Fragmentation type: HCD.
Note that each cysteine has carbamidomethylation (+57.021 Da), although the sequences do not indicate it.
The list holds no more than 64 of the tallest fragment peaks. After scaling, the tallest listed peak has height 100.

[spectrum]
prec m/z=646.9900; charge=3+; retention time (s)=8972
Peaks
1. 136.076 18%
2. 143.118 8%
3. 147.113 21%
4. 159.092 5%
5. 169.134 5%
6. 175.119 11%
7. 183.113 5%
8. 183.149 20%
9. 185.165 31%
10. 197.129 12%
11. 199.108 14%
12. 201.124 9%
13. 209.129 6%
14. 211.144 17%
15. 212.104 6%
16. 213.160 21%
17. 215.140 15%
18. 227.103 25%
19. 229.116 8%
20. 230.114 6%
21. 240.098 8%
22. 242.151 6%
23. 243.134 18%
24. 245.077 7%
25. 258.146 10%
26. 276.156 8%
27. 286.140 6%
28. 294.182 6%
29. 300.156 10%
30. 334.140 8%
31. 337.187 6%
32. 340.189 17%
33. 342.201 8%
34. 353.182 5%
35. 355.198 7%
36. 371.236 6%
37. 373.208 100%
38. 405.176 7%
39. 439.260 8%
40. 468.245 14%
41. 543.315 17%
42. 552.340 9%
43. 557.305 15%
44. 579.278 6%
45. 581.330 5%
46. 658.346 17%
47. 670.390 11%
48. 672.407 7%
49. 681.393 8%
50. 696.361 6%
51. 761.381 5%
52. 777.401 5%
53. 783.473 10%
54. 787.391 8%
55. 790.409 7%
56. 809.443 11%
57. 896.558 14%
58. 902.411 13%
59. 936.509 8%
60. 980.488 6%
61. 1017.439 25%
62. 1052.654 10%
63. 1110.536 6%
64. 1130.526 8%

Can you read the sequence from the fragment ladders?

Charge 3+ and m/z 646.9900 put the neutral mass of the precursor at 1937.948 Da.

y series read C-terminus first; origin at water plus a proton (19.018):
y1 147.113: +128.095 = K
y2 276.156: +129.043 = E
y3 373.208: +97.052 = P
y5 543.315: +170.107 = perhaps A + V, or G + L/I (order unknown)
y6 658.346: +115.031 = D
y7 787.391: +129.045 = E
y8 902.411: +115.020 = D
y9 1017.439: +115.028 = D
y10 1130.526: +113.087 = L/I
From the end of the y ladder to the whole peptide (MH+): 808.43 = residues left unassigned

Start at 1.007 (a proton) and follow the b series from the N-terminus:
b2 213.160: +212.153 = perhaps L/I + V (order unknown)
b3 342.201: +129.041 = E
b4 439.260: +97.059 = P
b5 552.340: +113.080 = L/I
b7 809.443: +257.103 = perhaps A + W, or C(+57.02) + P, or E + Q (order unknown)

Reading, N- to C-terminus: {212.153}EPL{257.103}LDDED{170.107}PEK (unresolved stretches are given as masses). L stands for leucine or isoleucine, which have the same mass.

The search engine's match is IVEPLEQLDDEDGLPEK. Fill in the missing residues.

IV weighs 212.152, for the gap of 212.153.
EQ weighs 257.101, for the gap of 257.103.
GL weighs 170.106, for the gap of 170.107.
Total: 1937.947 Da calculated, 1937.948 Da from the precursor.

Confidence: 0.99
Fragment annotation: 147.113 y1; 276.156 y2; 373.208 y3; 543.315 y5; 658.346 y6; 787.391 y7; 902.411 y8; 1017.439 y9; 1130.526 y10; 213.160 b2; 342.201 b3; 439.260 b4; 552.340 b5; 809.443 b7; 258.146 y2-H2O; 355.198 y3-H2O; 185.165 a2; 183.149 PL-CO internal; 199.108 EP-CO internal; 211.144 PL internal; 215.140 LE-CO internal; 227.103 EP internal; 242.151 QL internal; 243.134 LE internal; 245.077 DE internal; 286.140 DGL internal; 340.189 EPL internal; 468.245 PLEQ internal; 581.330 PLEQL internal; 696.361 PLEQLD internal